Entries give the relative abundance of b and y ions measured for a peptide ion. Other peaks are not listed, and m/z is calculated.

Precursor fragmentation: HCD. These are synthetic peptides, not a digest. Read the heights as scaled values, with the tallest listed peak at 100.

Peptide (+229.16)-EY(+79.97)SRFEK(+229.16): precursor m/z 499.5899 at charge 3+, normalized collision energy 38
ion at 326.697, 10 y3²⁺ / ion at 359.213, 28 b1 / ion at 376.276, 100 y1 / ion at 404.748, 6 y4²⁺ / ion at 423.191, 52 b4²⁺ /
ion at 496.726, 10 b5²⁺ / ion at 505.318, 84 y2 / ion at 561.247, 47 b6²⁺ / ion at 569.778, 35 y6²⁺ / ion at 602.242, 27 b2 /
ion at 652.387, 57 y3 / ion at 689.274, 15 b3

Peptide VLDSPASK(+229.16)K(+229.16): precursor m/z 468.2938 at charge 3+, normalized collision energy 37
ion at 213.160, 17 b2 / ion at 328.187, 8 b3 / ion at 367.270, 4 y2²⁺ / ion at 376.276, 18 y1 / ion at 410.786, 24 y3²⁺ /
ion at 446.305, 24 y4²⁺ / ion at 494.831, 100 y5²⁺ / ion at 538.347, 86 y6²⁺ / ion at 595.861, 90 y7²⁺ / ion at 652.403, 14 y8²⁺

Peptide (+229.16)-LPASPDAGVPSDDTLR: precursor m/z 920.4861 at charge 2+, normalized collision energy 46
ion at 175.119, 100 y1 / ion at 288.203, 18 y2 / ion at 343.254, 83 b1 / ion at 389.251, 79 y3 / ion at 440.307, 10 b2 /
ion at 504.278, 38 y4 / ion at 511.344, 13 b3 / ion at 598.376, 9 b4 / ion at 619.305, 3 y5 / ion at 706.337, 2 y6 /
ion at 803.389, 15 y7 / ion at 810.456, 5 b6 / ion at 881.493, 2 b7 / ion at 902.458, 1 y8 / ion at 938.514, 4 b8 /
ion at 959.479, 3 y9 / ion at 1030.516, 13 y10 / ion at 1242.596, 2 y12

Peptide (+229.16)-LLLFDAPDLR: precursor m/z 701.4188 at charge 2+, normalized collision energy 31
ion at 175.119, 7 y1 / ion at 288.203, 100 y2 / ion at 343.254, 12 b1 / ion at 456.338, 13 b2 / ion at 500.283, 2 y4 /
ion at 569.422, 13 b3 / ion at 571.320, 54 y5 / ion at 686.347, 3 y6 / ion at 716.491, 6 b4 / ion at 831.518, 60 b5 /
ion at 833.415, 6 y7 / ion at 902.555, 14 b6 / ion at 946.499, 7 y8 / ion at 1059.583, 11 y9 / ion at 1114.635, 58 b8 /
ion at 1227.719, 2 b9